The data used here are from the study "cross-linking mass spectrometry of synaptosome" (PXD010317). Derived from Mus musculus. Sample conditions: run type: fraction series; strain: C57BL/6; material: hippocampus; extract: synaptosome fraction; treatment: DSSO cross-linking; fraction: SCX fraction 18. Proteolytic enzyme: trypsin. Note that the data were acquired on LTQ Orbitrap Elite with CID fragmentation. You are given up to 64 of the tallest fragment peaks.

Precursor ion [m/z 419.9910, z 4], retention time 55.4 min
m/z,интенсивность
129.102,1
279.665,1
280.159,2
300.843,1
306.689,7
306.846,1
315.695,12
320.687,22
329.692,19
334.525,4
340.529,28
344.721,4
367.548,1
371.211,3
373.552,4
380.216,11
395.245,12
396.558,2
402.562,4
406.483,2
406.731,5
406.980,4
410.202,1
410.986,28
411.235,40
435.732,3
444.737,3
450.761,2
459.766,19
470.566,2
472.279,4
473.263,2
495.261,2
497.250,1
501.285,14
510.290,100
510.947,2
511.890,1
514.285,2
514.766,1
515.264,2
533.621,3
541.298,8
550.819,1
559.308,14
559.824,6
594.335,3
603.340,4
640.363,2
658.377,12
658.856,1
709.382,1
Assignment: KITESVTETAQTIKK
Probability: 99%
Modifications: none | Theoretical neutral mass: 1675.9356 Da | Error: -0.4 ppm | Backbone bonds with an ion: 7 of 14 | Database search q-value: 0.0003 | Organism: Mus musculus
Peak labels:
344.721	y6++
395.245	y7++
459.766	y8++
306.846	y8+++
510.290	y9++
340.529	y9+++
559.824	y10++
373.552	y10+++
603.340	y11++
402.562	y11+++
472.279	b4
559.308	b5
280.159	b5++
658.377	b6
329.692	b6++
380.216	b7++
444.737	b8++
495.261	b9++
510.947	b14+++
129.102	y1-H2O
450.761	y8-H2O++
501.285	y9-H2O++
550.819	y10-H2O++
594.335	y11-H2O++
658.856	y12-H2O++
709.382	y13-H2O++
541.298	b5-H2O
640.363	b6-H2O
320.687	b6-H2O++
371.211	b7-H2O++
435.732	b8-H2O++